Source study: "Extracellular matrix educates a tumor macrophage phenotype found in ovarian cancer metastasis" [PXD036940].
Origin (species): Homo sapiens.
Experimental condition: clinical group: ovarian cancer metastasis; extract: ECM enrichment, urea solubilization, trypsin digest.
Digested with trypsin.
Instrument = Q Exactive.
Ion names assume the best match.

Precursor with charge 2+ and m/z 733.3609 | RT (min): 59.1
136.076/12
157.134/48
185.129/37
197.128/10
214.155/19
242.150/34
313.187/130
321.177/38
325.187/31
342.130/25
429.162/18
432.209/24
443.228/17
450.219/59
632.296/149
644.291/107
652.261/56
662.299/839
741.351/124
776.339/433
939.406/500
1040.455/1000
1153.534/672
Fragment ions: 136.076 (imm Y), 157.134 (a2), 185.129 (b2), 214.155 (int(IQ-CO)), 242.150 (int(IQ)), 313.187 (b3), 321.177 (y3), 342.130 (int(PDE)), 429.162 (int(PDES)), 432.209 (y4-H2O), 450.219 (y4), 632.296 (y11-H2O^2+), 644.291 (y6-H2O), 662.299 (y6), 776.339 (y7), 939.406 (y8), 1040.455 (y9), 1153.534 (y10)
Possible sequences:
1. AIQLTYNPDESSK [near certain]
Modifications: none | Calculated mass: 1464.7096 Da | Mass error: -1.6 ppm | Intensity explained: 95% | Backbone bonds with an ion: 8 of 12 | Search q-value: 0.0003